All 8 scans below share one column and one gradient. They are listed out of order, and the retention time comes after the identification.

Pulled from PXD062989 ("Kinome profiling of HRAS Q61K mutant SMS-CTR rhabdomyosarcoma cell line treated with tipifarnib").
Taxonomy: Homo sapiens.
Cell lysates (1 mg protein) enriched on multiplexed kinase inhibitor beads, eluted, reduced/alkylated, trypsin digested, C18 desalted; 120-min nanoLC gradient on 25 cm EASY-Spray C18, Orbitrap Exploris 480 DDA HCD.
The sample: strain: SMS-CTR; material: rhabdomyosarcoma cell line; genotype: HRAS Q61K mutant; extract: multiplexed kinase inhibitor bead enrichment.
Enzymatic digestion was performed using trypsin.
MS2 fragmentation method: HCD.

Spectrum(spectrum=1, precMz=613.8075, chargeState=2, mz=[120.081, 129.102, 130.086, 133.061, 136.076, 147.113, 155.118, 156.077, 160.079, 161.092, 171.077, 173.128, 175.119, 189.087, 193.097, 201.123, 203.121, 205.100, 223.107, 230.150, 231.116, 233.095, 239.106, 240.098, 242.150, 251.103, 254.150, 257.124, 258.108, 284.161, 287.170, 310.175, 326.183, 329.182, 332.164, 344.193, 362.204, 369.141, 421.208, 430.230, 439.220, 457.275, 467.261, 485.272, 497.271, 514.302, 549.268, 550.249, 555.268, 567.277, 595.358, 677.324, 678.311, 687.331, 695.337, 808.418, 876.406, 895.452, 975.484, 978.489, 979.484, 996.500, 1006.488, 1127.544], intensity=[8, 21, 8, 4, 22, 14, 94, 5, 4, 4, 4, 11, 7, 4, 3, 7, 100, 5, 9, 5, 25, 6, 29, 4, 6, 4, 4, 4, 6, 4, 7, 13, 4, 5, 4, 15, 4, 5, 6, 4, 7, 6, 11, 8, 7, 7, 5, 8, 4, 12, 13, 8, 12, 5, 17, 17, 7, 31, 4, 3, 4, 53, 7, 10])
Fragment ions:
| m/z | ion |
|---|---|
| 147.113 | y1 |
| 310.175 | y2 |
| 439.220 | y3 |
| 567.277 | y4 |
| 695.337 | y5 |
| 808.418 | y6 |
| 895.452 | y7 |
| 996.500 | y8 |
| 1127.544 | y9 |
| 231.116 | b2 |
| 332.164 | b3 |
| 129.102 | y1-H2O |
| 130.086 | y1-NH3 |
| 421.208 | y3-H2O |
| 549.268 | y4-H2O |
| 550.249 | y4-NH3 |
| 677.324 | y5-H2O |
| 678.311 | y5-NH3 |
| 978.489 | y8-H2O |
| 555.268 | y9-H2O^2 |
| 203.121 | a2 |
| 161.092 | internal TS-CO |
| 171.077 | internal TS-H2O |
| 173.128 | internal SL-CO |
| 189.087 | internal TS |
| 201.123 | internal SL |
| 205.100 | internal MT-CO |
| 233.095 | internal MT |
| 240.098 | internal QE-H2O |
| 242.150 | internal LQ |
| 257.124 | internal QQ |
| 258.108 | internal QE |
| 329.182 | internal SLQ |
| 430.230 | internal TSLQ |
| 136.076 | imm Y |
Peptide candidates:
#1 VMTSLQQEYK (99%)
tR = 27.7 min

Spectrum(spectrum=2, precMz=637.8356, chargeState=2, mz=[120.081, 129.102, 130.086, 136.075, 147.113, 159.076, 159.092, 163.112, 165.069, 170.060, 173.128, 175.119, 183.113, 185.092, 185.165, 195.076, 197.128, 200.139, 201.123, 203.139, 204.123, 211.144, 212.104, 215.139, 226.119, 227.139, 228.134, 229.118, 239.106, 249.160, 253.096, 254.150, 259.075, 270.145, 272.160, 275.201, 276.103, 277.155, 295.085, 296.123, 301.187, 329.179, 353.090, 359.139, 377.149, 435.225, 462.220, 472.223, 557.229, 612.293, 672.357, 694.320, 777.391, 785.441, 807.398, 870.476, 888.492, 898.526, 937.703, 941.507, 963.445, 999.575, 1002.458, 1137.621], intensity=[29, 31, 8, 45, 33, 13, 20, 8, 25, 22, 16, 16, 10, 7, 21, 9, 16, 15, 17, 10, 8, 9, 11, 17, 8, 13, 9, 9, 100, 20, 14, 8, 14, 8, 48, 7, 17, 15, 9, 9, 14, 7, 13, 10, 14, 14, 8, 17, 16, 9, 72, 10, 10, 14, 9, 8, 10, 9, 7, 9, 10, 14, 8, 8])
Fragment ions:
| m/z | ion |
|---|---|
| 147.113 | y1 |
| 462.220 | y4 |
| 672.357 | y6 |
| 785.441 | y7 |
| 898.526 | y8 |
| 999.575 | y9 |
| 276.103 | b2 |
| 377.149 | b3 |
| 129.102 | y1-H2O |
| 130.086 | y1-NH3 |
| 200.139 | y2-H2O |
| 201.123 | y2-NH3 |
| 329.179 | y3-H2O |
| 212.104 | b2-CH4SO |
| 259.075 | b2-NH3 |
| 359.139 | b3-H2O |
| 472.223 | b4-H2O |
Peptide candidates:
#1 M[Oxidation]QTLIPIDEAK (99%)
tR = 46.4 min

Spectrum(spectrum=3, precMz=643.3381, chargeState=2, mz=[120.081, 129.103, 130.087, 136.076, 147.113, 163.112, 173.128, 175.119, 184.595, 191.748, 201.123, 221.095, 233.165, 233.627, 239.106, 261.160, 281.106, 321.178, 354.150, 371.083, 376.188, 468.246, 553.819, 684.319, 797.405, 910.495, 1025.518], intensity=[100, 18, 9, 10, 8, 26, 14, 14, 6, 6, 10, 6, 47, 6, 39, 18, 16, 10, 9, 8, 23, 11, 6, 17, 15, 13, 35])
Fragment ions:
| m/z | ion |
|---|---|
| 147.113 | y1 |
| 321.178 | y3 |
| 468.246 | y4 |
| 684.319 | y6 |
| 797.405 | y7 |
| 910.495 | y8 |
| 1025.518 | y9 |
| 261.160 | b2 |
| 376.188 | b3 |
| 129.103 | y1-H2O |
| 130.087 | y1-NH3 |
| 233.165 | a2 |
| 173.128 | internal LS-CO |
| 201.123 | internal LS |
| 120.081 | imm F |
Peptide candidates:
#1 FLDILSEFSSK (99%)
tR = 111.5 min

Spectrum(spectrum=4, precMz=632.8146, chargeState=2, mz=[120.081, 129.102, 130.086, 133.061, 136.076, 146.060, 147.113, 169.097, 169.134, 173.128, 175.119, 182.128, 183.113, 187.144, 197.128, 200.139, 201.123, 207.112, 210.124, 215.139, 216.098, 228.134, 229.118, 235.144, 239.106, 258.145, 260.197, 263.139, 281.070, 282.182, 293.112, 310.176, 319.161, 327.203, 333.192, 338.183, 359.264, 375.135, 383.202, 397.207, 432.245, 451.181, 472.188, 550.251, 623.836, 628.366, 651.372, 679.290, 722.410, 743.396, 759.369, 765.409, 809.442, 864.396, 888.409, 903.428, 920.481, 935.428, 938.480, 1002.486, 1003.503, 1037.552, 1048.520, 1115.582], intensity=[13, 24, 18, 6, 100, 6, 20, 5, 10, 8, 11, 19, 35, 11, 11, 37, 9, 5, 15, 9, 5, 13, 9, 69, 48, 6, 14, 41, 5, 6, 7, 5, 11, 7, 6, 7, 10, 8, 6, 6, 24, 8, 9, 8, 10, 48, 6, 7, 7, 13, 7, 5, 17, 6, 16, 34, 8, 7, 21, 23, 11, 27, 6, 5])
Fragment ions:
| m/z | ion |
|---|---|
| 147.113 | y1 |
| 319.161 | y3 |
| 432.245 | y4 |
| 628.366 | y6 |
| 743.396 | y7 |
| 903.428 | y8 |
| 1002.486 | y9 |
| 263.139 | b2 |
| 1003.503 | b9 |
| 129.102 | y1-H2O |
| 130.086 | y1-NH3 |
| 235.144 | a2 |
| 169.134 | internal PV-CO |
| 197.128 | internal PV |
| 375.135 | internal VC[Carbamidomethyl]D |
| 472.188 | internal VC[Carbamidomethyl]DP |
| 136.076 | imm Y |
Peptide candidates:
#1 VYVC[Carbamidomethyl]DPVLGDK (99%)
tR = 43.3 min

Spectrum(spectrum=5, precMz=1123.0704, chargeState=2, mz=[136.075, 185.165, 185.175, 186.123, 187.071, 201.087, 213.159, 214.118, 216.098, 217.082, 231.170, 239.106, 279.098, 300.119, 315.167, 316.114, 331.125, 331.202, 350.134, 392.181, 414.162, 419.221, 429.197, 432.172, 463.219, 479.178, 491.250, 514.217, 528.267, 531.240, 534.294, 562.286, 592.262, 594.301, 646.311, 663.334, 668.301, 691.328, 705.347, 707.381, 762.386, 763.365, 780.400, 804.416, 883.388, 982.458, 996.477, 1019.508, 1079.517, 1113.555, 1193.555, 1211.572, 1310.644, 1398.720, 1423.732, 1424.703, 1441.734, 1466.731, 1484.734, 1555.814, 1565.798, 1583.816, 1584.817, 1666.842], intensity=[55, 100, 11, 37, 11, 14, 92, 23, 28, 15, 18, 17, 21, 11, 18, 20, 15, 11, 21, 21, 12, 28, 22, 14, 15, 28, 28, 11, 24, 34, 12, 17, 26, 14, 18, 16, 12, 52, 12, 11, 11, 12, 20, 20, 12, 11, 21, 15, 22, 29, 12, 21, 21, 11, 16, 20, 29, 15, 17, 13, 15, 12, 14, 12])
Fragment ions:
| m/z | ion |
|---|---|
| 231.170 | y2 |
| 1113.555 | y10 |
| 1441.734 | y13 |
| 213.159 | b2 |
| 491.250 | b4 |
| 562.286 | b5 |
| 691.328 | b6 |
| 804.416 | b7 |
| 1019.508 | b9 |
| 1484.734 | b13 |
| 1583.816 | b14 |
| 1423.732 | y13-H2O |
| 1424.703 | y13-NH3 |
| 1466.731 | b13-H2O |
| 1565.798 | b14-H2O |
| 1666.842 | b15-H2O |
| 185.165 | a2 |
| 534.294 | a5 |
| 663.334 | a6 |
| 1555.814 | a14 |
| 186.123 | internal NV-CO |
| 187.071 | internal DA |
| 201.087 | internal AE |
| 214.118 | internal NV |
| 216.098 | internal SQ |
| 217.082 | internal TD |
| 279.098 | internal YD |
| 315.167 | internal QSV |
| 316.114 | internal DAE |
| 331.125 | internal DTN |
| 350.134 | internal YDA |
| 392.181 | internal LYD |
| 429.197 | internal DAEI |
| 432.172 | internal TDTN |
| 463.219 | internal LYDA |
| 479.178 | internal YDAE |
| 136.075 | imm Y |
| 1584.817 | b14 13C |
Peptide candidates:
#1 VLYDAEISQIHQSVTDTNVI (99%)
tR = 97.4 min

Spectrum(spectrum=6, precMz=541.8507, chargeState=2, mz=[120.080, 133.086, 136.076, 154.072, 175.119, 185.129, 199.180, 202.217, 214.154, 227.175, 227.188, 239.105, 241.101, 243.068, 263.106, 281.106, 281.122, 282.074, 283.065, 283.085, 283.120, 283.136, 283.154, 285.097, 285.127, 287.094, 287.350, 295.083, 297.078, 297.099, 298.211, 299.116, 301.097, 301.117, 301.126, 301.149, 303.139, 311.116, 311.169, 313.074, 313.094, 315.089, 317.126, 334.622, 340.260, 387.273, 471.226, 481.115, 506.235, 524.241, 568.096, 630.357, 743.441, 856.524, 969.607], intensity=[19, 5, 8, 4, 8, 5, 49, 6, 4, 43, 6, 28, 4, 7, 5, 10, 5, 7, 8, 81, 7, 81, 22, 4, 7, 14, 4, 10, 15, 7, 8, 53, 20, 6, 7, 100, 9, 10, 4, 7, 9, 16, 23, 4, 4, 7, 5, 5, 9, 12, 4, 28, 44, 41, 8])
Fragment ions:
| m/z | ion |
|---|---|
| 175.119 | y1 |
| 387.273 | y3 |
| 630.357 | y5 |
| 743.441 | y6 |
| 856.524 | y7 |
| 969.607 | y8 |
| 227.175 | b2 |
| 340.260 | b3 |
| 199.180 | a2 |
Peptide candidates:
#1 LLILNELVR (99%)
tR = 91.7 min

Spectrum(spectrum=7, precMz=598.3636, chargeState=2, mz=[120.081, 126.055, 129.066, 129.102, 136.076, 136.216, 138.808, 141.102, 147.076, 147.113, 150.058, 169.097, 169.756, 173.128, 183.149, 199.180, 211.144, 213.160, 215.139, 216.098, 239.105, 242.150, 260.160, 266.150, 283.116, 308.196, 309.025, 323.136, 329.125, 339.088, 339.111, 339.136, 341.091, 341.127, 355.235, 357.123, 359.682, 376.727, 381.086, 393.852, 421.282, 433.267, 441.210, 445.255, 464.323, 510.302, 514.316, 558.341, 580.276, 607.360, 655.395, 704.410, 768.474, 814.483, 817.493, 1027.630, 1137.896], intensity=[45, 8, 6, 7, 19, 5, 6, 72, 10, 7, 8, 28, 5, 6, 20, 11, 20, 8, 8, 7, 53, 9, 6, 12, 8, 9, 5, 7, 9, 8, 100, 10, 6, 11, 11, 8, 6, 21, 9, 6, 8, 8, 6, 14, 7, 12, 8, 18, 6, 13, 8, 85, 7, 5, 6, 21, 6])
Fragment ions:
| m/z | ion |
|---|---|
| 147.076 | y1 |
| 260.160 | y2 |
| 510.302 | y4 |
| 607.360 | y5 |
| 704.410 | y6 |
| 817.493 | y7 |
| 1027.630 | y9 |
| 514.316 | y9^2 |
| 169.097 | b2 |
| 266.150 | b3 |
| 129.066 | y1-H2O |
| 242.150 | y2-H2O |
| 355.235 | y3-H2O |
| 141.102 | a2 |
| 308.196 | internal PPI |
| 421.282 | internal PPIL |
| 445.255 | internal LPPH |
| 558.341 | internal PPHLL |
| 655.395 | internal PILPPH |
Peptide candidates:
#1 APPILPPHLLQ (99%)
tR = 78.8 min

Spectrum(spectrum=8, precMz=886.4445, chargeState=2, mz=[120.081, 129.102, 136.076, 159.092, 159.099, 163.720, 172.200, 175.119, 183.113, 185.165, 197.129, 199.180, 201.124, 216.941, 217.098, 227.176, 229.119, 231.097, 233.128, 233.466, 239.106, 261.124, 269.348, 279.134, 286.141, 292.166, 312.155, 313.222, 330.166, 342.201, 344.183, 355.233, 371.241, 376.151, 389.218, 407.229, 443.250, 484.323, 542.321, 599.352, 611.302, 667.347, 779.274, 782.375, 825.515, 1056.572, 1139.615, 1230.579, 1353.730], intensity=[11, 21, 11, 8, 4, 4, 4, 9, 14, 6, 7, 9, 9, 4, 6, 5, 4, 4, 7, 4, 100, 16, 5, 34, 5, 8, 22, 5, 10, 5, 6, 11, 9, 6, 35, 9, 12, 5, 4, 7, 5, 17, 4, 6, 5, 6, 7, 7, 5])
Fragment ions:
| m/z | ion |
|---|---|
| 279.134 | y2 |
| 407.229 | y3 |
| 667.347 | y5 |
| 782.375 | y6 |
| 1230.579 | y10 |
| 201.124 | b2 |
| 330.166 | b3 |
| 443.250 | b4 |
| 542.321 | b5 |
| 261.124 | y2-H2O |
| 389.218 | y3-H2O |
| 183.113 | b2-H2O |
| 312.155 | b3-H2O |
| 286.141 | internal VDA |
| 342.201 | internal ELV |
| 344.183 | internal TEL |
| 376.151 | internal YDP |
| 136.076 | imm Y |
Peptide candidates:
#1 VTELVDAVYDPYKPY (99%)
tR = 89.2 min